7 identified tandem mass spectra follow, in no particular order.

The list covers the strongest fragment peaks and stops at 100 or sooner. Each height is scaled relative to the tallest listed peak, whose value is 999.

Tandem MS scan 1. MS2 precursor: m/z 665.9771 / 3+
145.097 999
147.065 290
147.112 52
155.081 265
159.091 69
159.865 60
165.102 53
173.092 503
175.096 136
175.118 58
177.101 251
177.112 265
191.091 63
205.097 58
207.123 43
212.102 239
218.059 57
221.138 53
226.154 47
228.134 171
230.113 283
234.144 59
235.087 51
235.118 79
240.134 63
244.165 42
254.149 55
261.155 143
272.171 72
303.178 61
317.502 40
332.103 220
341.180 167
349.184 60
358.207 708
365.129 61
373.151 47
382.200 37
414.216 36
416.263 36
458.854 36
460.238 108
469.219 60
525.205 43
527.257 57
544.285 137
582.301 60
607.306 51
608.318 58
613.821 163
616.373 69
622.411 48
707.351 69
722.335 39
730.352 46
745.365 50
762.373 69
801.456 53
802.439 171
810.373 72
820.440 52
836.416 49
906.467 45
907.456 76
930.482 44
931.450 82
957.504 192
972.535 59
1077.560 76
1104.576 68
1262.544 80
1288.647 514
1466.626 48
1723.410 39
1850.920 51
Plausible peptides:
- TAGFC[Carbamidomethyl]GNPSFHLYWPNK - firm, 99%
Chemical formula: C93H126N24O24S; Intensity explained: 61%; From protein: Reelin (RELN, P78509); Protein's organism: Homo sapiens; Measured neutral mass: 1994.909 Da
Labelled peaks: 145.097 [a2] | 147.112 [y1] | 155.081 [b2-H2O] | 159.091 [immonium W] | 173.092 [b2] | 177.101 [GF-CO internal] | 205.097 [GF internal] | 212.102 [b3-H2O] | 218.059 [C[Carbamidomethyl]G internal] | 230.113 [b3] | 261.155 [y2] | 332.103 [C[Carbamidomethyl]GN internal] | 341.180 [y3-NH3] | 358.207 [y3] | 365.129 [GFC[Carbamidomethyl] internal] | 414.216 [HLY internal] | 469.219 [PSFH internal] | 527.257 [y4-NH3] | 544.285 [y4] | 582.301 [PSFHL internal] | 707.351 [y5] | 730.352 [y12^2] | 745.365 [PSFHLY internal] | 810.373 [y13^2] | 820.440 [y6] | 957.504 [y7] | 1104.576 [y8] | 1288.647 [y10]

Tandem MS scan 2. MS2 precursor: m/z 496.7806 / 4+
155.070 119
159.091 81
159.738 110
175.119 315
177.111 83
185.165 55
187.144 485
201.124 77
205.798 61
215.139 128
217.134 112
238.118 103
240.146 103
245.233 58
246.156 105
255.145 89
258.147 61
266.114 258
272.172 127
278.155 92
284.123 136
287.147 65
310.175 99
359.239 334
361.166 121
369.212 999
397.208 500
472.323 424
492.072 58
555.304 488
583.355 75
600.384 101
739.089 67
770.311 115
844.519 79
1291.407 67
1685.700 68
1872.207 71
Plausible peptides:
- TLQALEFHTVPFQLLAR - good, 90%
Chemical formula: C93H146N24O24; Intensity explained: 38%; From protein: Galectin-3-binding protein (LGALS3BP, Q08380); Protein's organism: Homo sapiens; Measured neutral mass: 1983.093 Da
Labelled peaks: 175.119 [y1] | 187.144 [a2] | 215.139 [b2] | 246.156 [y2] | 359.239 [y3] | 397.208 [b4-NH3] | 472.323 [y4] | 583.355 [y5-NH3] | 600.384 [y5]

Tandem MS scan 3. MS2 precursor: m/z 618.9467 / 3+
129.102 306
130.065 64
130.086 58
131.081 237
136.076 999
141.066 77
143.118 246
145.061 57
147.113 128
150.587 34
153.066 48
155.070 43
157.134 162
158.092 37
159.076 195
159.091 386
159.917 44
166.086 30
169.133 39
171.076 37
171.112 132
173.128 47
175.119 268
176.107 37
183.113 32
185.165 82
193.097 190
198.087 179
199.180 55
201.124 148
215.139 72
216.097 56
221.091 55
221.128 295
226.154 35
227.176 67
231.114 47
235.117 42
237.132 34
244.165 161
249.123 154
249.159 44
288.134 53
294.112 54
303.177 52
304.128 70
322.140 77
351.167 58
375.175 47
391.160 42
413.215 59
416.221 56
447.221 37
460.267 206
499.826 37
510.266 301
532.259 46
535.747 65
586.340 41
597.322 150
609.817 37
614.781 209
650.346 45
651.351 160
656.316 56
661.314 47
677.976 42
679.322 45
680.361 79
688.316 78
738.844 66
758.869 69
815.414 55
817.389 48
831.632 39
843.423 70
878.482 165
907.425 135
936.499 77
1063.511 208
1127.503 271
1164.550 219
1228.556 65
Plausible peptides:
- ASGYTFTGYYM[Oxidation]HWVR - firm, 99%
Chemical formula: C87H115N21O23S; Intensity explained: 57%; From protein: Immunoglobulin heavy variable 1-2 (IGHV1-2, P23083); Protein's organism: Homo sapiens; Measured neutral mass: 1853.818 Da
Labelled peaks: 131.081 [a2] | 136.076 [immonium Y] | 141.066 [b2-H2O] | 145.061 [SG internal] | 158.092 [y1-NH3] | 159.076 [b2] | 159.091 [immonium W] | 175.119 [y1] | 193.097 [GY-CO internal] | 198.087 [b3-H2O] | 216.097 [b3] | 221.091 [GY internal] | 221.128 [TF-CO internal] | 231.114 [TF-H2O internal] | 249.123 [TF internal] | 304.128 [GYT-H2O internal] | 322.140 [GYT internal] | 460.267 [y3] | 535.747 [y7^2] | 597.322 [y4] | 614.781 [y9^2] | 656.316 [y10-CH4SO^2] | 680.361 [y5-CH4SO] | 688.316 [y10^2] | 738.844 [y11^2] | 843.423 [y6-CH4SO] | 907.425 [y6] | 1063.511 [y8-CH4SO] | 1127.503 [y8] | 1164.550 [y9-CH4SO] | 1228.556 [y9]

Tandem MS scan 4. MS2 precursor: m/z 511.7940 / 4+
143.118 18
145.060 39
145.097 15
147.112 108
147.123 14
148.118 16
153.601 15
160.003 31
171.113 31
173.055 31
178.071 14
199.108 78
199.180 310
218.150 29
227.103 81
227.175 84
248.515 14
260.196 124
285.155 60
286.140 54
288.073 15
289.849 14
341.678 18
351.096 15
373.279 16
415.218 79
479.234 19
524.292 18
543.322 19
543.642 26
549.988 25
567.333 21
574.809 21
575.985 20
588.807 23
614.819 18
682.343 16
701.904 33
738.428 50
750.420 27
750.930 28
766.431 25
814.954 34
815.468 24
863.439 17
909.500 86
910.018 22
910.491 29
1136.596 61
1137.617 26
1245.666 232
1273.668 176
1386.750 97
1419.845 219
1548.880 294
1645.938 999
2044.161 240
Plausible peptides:
- ILGDPEALRDLLNNHILK - good, 90%
Chemical formula: C91H154N26O27; Intensity explained: 71%; From protein: Transforming growth factor-beta-induced protein ig-h3 (TGFBI, Q15582); Protein's organism: Homo sapiens; Measured neutral mass: 2043.147 Da
Labelled peaks: 143.118 [LG-CO internal] | 145.060 [GD-CO internal] | 147.112 [y1] | 148.118 [y1 isotope] | 171.113 [LG internal] | 173.055 [GD internal] | 199.108 [PE-CO internal] | 199.180 [a2] | 227.103 [PE internal] | 227.175 [b2] | 260.196 [y2] | 286.140 [LGD internal] | 373.279 [y3] | 479.234 [LNNH internal] | 588.807 [b11-NH3^2] | 701.904 [y12-NH3^2] | 738.428 [y6] | 766.431 [y13-NH3^2] | 814.954 [y14-NH3^2] | 909.500 [y16^2] | 1419.845 [y12] | 1548.880 [y13] | 1645.938 [y14] | 2044.161 [prec]

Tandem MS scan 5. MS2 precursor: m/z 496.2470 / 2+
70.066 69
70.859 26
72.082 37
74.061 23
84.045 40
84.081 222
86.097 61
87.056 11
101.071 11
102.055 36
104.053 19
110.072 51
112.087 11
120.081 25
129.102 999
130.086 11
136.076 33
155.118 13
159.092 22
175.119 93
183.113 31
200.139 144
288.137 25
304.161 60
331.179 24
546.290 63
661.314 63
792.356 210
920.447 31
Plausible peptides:
- AKMDLEER - firm, 99%
Chemical formula: C40H70N12O15S; Intensity explained: 45%; From protein: Amyloid beta precursor like protein 1 (APLP1, P51693); Protein's organism: Homo sapiens; Measured neutral mass: 990.479 Da
Labelled peaks: 84.045 [immonium E-H2O] | 84.081 [immonium K-NH3] | 86.097 [immonium L/I] | 102.055 [immonium E] | 104.053 [immonium M] | 112.087 [immonium R-NH3] | 175.119 [y1] | 183.113 [b2-NH3] | 200.139 [b2] | 304.161 [y2] | 331.179 [b3] | 546.290 [y4] | 661.314 [y5] | 792.356 [y6] | 920.447 [y7]

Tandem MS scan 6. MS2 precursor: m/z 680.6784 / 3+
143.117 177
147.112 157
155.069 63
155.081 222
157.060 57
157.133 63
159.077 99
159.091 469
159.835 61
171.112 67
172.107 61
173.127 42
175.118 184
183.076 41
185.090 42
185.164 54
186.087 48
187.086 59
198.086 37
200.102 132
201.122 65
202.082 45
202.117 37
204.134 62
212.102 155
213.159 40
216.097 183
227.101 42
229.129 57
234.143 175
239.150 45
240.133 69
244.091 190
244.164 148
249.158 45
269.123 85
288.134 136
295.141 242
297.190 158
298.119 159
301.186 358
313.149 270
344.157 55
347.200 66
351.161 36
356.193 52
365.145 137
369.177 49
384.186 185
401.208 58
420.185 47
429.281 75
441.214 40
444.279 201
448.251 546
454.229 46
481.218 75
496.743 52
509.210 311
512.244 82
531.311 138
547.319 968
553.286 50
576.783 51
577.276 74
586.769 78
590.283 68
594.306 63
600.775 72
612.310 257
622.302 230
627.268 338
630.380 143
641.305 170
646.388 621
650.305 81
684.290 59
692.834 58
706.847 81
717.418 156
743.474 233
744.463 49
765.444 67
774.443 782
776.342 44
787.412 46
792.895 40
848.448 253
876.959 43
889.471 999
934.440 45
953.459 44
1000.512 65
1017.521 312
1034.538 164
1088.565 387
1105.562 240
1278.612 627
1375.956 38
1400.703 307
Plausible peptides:
- EWGPGLPSQAQDGAVVTATR - firm, 99%
Chemical formula: C88H138N26O30; Intensity explained: 59%; From protein: Draxin (DRAXIN, Q8NBI3); Protein's organism: Homo sapiens; Measured neutral mass: 2039.013 Da
Labelled peaks: 143.117 [GL-CO internal] | 155.081 [GP internal] | 159.091 [immonium W] | 171.112 [GL internal] | 172.107 [QA-CO internal] | 173.127 [VT-CO internal] | 175.118 [y1] | 185.090 [PS internal] | 198.086 [SQ-H2O internal] | 200.102 [QA internal] | 201.122 [VT internal] | 212.102 [GPG internal] | 216.097 [SQ internal] | 244.091 [QD internal] | 288.134 [a2] | 295.141 [PSQ-H2O internal] | 298.119 [b2-H2O] | 313.149 [PSQ internal] | 347.200 [y3] | 384.186 [PSQA internal] | 448.251 [y4] | 509.210 [b5-H2O] | 512.244 [PSQAQ internal] | 547.319 [y5] | 622.302 [b6-H2O] | 627.268 [PSQAQD internal] | 646.388 [y6] | 717.418 [y7] | 774.443 [y8] | 889.471 [y9] | 934.440 [b9-H2O] | 1000.512 [y10-NH3] | 1017.521 [y10] | 1088.565 [y11] | 1400.703 [y14]

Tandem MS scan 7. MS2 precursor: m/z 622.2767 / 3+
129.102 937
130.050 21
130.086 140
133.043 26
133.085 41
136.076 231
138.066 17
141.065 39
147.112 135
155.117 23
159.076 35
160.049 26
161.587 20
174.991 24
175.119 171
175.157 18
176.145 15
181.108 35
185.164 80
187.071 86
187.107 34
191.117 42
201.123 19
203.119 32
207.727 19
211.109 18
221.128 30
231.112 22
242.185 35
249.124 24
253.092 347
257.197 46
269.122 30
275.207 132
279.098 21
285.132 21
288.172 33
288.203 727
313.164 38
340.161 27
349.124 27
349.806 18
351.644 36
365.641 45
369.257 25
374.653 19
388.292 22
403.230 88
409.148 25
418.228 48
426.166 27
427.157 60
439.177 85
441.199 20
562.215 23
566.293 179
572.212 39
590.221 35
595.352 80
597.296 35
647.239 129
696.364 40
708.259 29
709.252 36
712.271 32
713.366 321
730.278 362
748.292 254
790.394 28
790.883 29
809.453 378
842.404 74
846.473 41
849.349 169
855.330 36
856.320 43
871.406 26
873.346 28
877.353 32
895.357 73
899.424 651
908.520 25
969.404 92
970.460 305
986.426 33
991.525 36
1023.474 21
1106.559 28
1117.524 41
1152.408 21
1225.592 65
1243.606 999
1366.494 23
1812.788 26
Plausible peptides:
- HDSSYGTFAGEFYDLR - firm, 99%
Chemical formula: C84H113N21O28; Intensity explained: 49%; From protein: DOMON domain-containing protein FRRS1L (FRRS1L, Q9P0K9); Protein's organism: Homo sapiens; Measured neutral mass: 1863.808 Da
Labelled peaks: 136.076 [immonium Y] | 141.065 [GT-H2O internal] | 159.076 [GT internal] | 175.119 [y1] | 187.071 [GE internal] | 221.128 [TF-CO internal] | 231.112 [TF-H2O internal] | 249.124 [TF internal] | 253.092 [b2] | 279.098 [YD internal] | 288.203 [y2] | 365.641 [b7-H2O^2] | 374.653 [b7^2] | 403.230 [y3] | 409.148 [b4-H2O] | 426.166 [FYD internal] | 427.157 [b4] | 439.177 [b8-H2O^2] | 566.293 [y4] | 572.212 [b5-H2O] | 590.221 [b5] | 647.239 [b6] | 713.366 [y5] | 730.278 [b7-H2O] | 748.292 [b7] | 842.404 [y6] | 877.353 [b8-H2O] | 895.357 [b8] | 899.424 [y7] | 970.460 [y8] | 1117.524 [y9]

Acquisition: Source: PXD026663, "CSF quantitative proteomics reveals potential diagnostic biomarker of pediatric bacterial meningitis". The analysed material came from Homo sapiens. Proteolysis: trypsin. Analysis was carried out on Q Exactive. Note that fragments of known charge are reported as if singly charged.